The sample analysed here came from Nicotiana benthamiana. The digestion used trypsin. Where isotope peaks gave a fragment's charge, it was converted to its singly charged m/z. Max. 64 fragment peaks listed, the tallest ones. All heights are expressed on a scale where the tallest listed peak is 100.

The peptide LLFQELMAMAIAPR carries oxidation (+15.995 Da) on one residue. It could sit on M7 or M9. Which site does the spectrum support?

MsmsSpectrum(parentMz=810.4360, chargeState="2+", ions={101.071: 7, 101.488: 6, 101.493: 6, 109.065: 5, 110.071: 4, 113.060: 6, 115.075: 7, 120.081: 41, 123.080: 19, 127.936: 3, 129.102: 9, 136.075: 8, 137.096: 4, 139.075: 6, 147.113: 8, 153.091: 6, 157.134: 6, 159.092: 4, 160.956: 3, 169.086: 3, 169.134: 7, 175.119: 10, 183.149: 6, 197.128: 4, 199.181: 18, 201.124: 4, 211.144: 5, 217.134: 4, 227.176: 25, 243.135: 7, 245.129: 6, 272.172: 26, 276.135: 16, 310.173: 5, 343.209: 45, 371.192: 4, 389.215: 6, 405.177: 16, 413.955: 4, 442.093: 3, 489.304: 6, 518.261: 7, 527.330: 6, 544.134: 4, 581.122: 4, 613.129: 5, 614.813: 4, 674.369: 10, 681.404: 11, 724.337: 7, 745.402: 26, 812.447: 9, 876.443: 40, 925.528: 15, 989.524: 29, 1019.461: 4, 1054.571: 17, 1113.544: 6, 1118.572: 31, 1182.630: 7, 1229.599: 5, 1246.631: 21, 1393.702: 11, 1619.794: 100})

The position is M9, as in LLFQELMAM(ox)AIAPR. The site that agrees with y6+ at 674.369 and y7+ at 745.402 is M9 and not M7.

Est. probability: 0.99
Ion assignments: [(101.071, "Q immonium"), (120.081, "F immonium"), (175.119, "y1+"), (199.181, "a2+"), (227.176, "b2+"), (243.135, "internal EL"), (272.172, "y2+"), (276.135, "internal FQ"), (343.209, "y3+"), (371.192, "internal QEL"), (405.177, "internal FQE"), (518.261, "internal LFQE"), (527.330, "y5+"), (614.813, "y11-H2O++"), (674.369, "y6+"), (681.404, "y7-CH4SO+"), (745.402, "y7+"), (812.447, "y8-CH4SO+"), (876.443, "y8+"), (925.528, "y9-CH4SO+"), (989.524, "y9+"), (1054.571, "y10-CH4SO+"), (1118.572, "y10+"), (1182.630, "y11-CH4SO+"), (1229.599, "y11-NH3+"), (1246.631, "y11+"), (1393.702, "y12+")]